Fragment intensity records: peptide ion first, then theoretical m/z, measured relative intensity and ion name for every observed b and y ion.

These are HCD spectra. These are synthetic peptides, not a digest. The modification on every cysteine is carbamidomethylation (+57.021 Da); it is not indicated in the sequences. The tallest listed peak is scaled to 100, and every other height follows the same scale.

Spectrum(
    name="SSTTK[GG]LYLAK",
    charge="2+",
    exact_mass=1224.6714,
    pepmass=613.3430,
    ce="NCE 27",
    mz=[147.113, 175.071, 218.150, 276.119, 331.234, 377.167, 425.263, 475.787, 494.297, 526.311, 569.827, 607.381, 619.305, 732.389, 849.519, 895.452, 950.567, 1008.536, 1051.615, 1079.573, 1138.647],
    intensity=[40, 25, 60, 3, 42, 3, 7, 36, 57, 100, 24, 62, 14, 17, 52, 15, 58, 14, 35, 12, 1],
    annotation=["y1", "b2", "y2", "b3", "y3", "b4", "y6(2+)", "y7(2+)", "y4", "y8(2+)", "y9(2+)", "y5", "b5", "b6", "y6", "b7", "y7", "b8", "y8", "b9", "y9"]
)

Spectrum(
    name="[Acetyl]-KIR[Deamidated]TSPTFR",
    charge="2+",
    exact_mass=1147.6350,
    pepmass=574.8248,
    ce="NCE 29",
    mz=[171.113, 175.119, 284.197, 489.772, 520.288, 607.320, 708.367, 865.453, 978.537],
    intensity=[25, 7, 28, 10, 14, 21, 100, 20, 13],
    annotation=["b1", "y1", "b2", "y8(2+)", "y4", "y5", "y6", "y7", "y8"]
)

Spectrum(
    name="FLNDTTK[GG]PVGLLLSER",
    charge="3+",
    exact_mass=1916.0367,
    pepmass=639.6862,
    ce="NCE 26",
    mz=[175.119, 261.160, 304.162, 309.184, 365.727, 375.203, 391.194, 394.237, 467.735, 490.230, 492.298, 504.278, 516.261, 565.796, 591.277, 594.306, 613.367, 617.362, 650.848, 663.891, 692.325, 707.390, 714.414, 730.446, 763.932, 771.928, 787.467, 828.949, 885.491, 886.536, 934.463, 983.588, 1130.584, 1187.605, 1225.726, 1300.690, 1326.774],
    intensity=[6, 49, 5, 4, 2, 12, 47, 1, 6, 13, 73, 89, 3, 6, 11, 4, 22, 67, 11, 15, 7, 6, 17, 17, 2, 20, 100, 81, 9, 18, 25, 98, 3, 4, 4, 5, 1],
    annotation=["y1", "b2", "y2", "y5(2+)", "y6(2+)", "b3", "y3", "y7(2+)", "b7(2+)", "b4", "y9(2+)", "y4", "b8(2+)", "b9(2+)", "b5", "b10(2+)", "y10(2+)", "y5", "b11(2+)", "y11(2+)", "b6", "b12(2+)", "y12(2+)", "y6", "b13(2+)", "y13(2+)", "y7", "y14(2+)", "y15(2+)", "y8", "b7", "y9", "b9", "b10", "y10", "b11", "y11"]
)

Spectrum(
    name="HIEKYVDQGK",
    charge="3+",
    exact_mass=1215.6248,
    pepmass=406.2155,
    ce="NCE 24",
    mz=[147.113, 204.134, 224.114, 251.150, 254.648, 273.648, 332.193, 336.179, 355.179, 380.193, 385.713, 419.227, 443.227, 447.220, 507.256, 508.288, 535.767, 540.290, 546.288, 671.351, 709.352, 770.420, 837.446, 885.446],
    intensity=[8, 17, 1, 44, 5, 7, 42, 44, 22, 19, 31, 8, 40, 100, 5, 36, 9, 39, 100, 8, 38, 5, 6, 2],
    annotation=["y1", "y2", "y4(2+)", "b2", "b4(2+)", "y5(2+)", "y3", "b5(2+)", "y6(2+)", "b3", "b6(2+)", "y7(2+)", "b7(2+)", "y4", "b8(2+)", "b4", "b9(2+)", "y9(2+)", "y5", "b5", "y6", "b6", "y7", "b7"]
)

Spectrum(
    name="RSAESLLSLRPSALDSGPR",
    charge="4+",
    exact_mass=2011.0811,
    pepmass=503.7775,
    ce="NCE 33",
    mz=[175.119, 272.172, 315.178, 322.672, 329.193, 358.190, 416.225, 444.220, 450.233, 528.283, 531.252, 557.322, 584.825, 613.330, 619.334, 628.341, 644.336, 649.365, 684.883, 715.373, 741.425, 757.420, 784.941, 798.939, 899.458],
    intensity=[3, 2, 4, 2, 6, 1, 37, 13, 2, 3, 65, 2, 15, 2, 8, 100, 52, 5, 82, 2, 5, 4, 1, 5, 10],
    annotation=["y1", "y2", "b3", "y6(2+)", "y3", "y7(2+)", "y4", "b4", "y9(2+)", "y10(2+)", "y5", "b10(2+)", "y11(2+)", "b18(3+)", "y18(3+)", "y12(2+)", "y6", "b12(2+)", "y13(2+)", "y7", "y14(2+)", "b7", "y15(2+)", "b15(2+)", "y9"]
)

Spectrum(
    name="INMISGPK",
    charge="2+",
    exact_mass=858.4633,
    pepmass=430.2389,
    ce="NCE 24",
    mz=[147.113, 228.134, 244.166, 301.187, 316.675, 359.175, 373.697, 388.219, 501.303, 632.344, 746.387],
    intensity=[2, 37, 5, 8, 2, 6, 1, 33, 26, 86, 100],
    annotation=["y1", "b2", "y2", "y3", "y6(2+)", "b3", "y7(2+)", "y4", "y5", "y6", "y7"]
)

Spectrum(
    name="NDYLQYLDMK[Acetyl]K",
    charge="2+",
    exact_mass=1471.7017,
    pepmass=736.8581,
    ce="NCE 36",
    mz=[147.113, 230.077, 317.218, 393.140, 448.259, 506.225, 563.286, 676.370, 839.433, 967.492, 1080.576, 1243.639],
    intensity=[10, 80, 64, 100, 44, 6, 46, 32, 44, 17, 22, 6],
    annotation=["y1", "b2", "y2", "b3", "y3", "b4", "y4", "y5", "y6", "y7", "y8", "y9"]
)

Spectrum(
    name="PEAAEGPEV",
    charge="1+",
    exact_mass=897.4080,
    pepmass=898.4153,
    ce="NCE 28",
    mz=[227.103, 247.129, 298.140, 344.182, 369.177, 401.203, 498.219, 530.246, 555.241, 601.283, 652.294, 672.320, 781.336, 801.362],
    intensity=[41, 2, 57, 42, 48, 36, 100, 31, 53, 22, 5, 17, 40, 2],
    annotation=["b2", "y2", "b3", "y3", "b4", "y4", "b5", "y5", "b6", "y6", "b7", "y7", "b8", "y8"]
)

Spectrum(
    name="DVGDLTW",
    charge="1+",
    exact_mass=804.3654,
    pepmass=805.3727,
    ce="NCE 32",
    mz=[205.097, 215.103, 272.124, 306.145, 387.151, 500.235, 601.283],
    intensity=[33, 64, 35, 59, 100, 20, 18],
    annotation=["y1", "b2", "b3", "y2", "b4", "b5", "b6"]
)

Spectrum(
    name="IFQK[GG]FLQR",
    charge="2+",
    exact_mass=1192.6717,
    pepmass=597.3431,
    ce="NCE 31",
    mz=[175.119, 261.160, 303.178, 389.218, 416.262, 467.267, 540.801, 563.330, 631.356, 778.425, 805.468, 933.526, 1080.595],
    intensity=[22, 19, 23, 7, 27, 12, 39, 64, 9, 3, 88, 100, 35],
    annotation=["y1", "b2", "y2", "b3", "y3", "y6(2+)", "y7(2+)", "y4", "b4", "b5", "y5", "y6", "y7"]
)

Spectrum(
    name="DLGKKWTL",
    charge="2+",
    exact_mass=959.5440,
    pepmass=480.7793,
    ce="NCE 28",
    mz=[132.102, 229.118, 233.150, 286.140, 366.724, 415.232, 419.229, 423.266, 542.330, 547.324, 675.419, 728.409, 732.440, 829.457],
    intensity=[12, 29, 21, 2, 44, 15, 2, 83, 8, 19, 10, 17, 100, 8],
    annotation=["y1", "b2", "y2", "b3", "y6(2+)", "b7(2+)", "y3", "y7(2+)", "b5", "y4", "y5", "b6", "y6", "b7"]
)

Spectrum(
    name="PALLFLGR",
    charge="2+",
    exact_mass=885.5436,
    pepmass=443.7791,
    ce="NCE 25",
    mz=[169.097, 175.119, 232.140, 282.181, 345.224, 359.734, 395.265, 492.293, 542.334, 605.377, 655.418, 718.461, 789.498],
    intensity=[70, 2, 6, 50, 13, 1, 13, 66, 4, 72, 2, 100, 57],
    annotation=["b2", "y1", "y2", "b3", "y3", "y6(2+)", "b4", "y4", "b5", "y5", "b6", "y6", "y7"]
)

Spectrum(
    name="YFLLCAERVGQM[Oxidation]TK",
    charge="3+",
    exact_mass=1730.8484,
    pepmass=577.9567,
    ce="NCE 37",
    mz=[147.113, 248.160, 311.139, 395.196, 424.223, 518.266, 580.276, 598.282, 605.308, 654.824, 711.366, 784.900, 835.445, 964.488, 1035.525, 1195.556, 1308.640],
    intensity=[29, 37, 100, 11, 12, 14, 15, 68, 3, 85, 60, 10, 10, 10, 22, 33, 8],
    annotation=["y1", "y2", "b2", "y3", "b3", "y9(2+)", "y5", "y10(2+)", "b10(2+)", "y11(2+)", "y12(2+)", "y13(2+)", "y7", "y8", "y9", "y10", "y11"]
)

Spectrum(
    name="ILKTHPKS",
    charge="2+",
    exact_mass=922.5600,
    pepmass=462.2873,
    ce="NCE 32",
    mz=[227.175, 234.145, 331.198, 349.203, 405.745, 409.766, 468.257, 569.304, 593.377, 697.399, 810.483],
    intensity=[17, 21, 57, 13, 19, 12, 18, 35, 17, 100, 42],
    annotation=["b2", "y2", "y3", "y6(2+)", "y7(2+)", "b7(2+)", "y4", "y5", "b5", "y6", "y7"]
)